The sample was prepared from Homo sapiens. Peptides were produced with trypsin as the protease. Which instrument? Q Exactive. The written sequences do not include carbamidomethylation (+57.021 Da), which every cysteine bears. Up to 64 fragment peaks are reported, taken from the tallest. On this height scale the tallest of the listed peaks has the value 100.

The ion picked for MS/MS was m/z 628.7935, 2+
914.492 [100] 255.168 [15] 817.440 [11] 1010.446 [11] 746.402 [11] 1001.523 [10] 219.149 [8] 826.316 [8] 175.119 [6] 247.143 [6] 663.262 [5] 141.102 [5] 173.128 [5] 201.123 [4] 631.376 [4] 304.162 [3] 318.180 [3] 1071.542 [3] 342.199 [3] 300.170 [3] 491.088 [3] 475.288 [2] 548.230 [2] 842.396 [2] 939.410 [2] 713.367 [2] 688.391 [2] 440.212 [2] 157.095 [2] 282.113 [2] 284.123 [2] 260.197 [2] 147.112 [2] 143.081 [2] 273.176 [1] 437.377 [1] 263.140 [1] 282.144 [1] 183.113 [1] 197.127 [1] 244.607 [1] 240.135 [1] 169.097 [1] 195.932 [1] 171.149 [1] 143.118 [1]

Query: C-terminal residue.
R (arginine).

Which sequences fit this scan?
VFALYN[+0.9840]DEER
Chance of being right: 99%

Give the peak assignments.
ion	m/z
y1 +R	175.119
y2 +E	304.162
y4 +DE	548.230
y5 +N[+0.9840]	663.262
y6 +Y	826.316
y7 +L	939.410
y8 +A	1010.446
b2 +VF	247.143
b3 +A	318.180
b3-H2O	300.170
a2	219.149

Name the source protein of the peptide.
Nidogen-2 (NID2, Q14112), residues 729 to 738.

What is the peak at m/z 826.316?
m/z 826.316 = y6; the last 6 residues (YNDEER), charge 1+.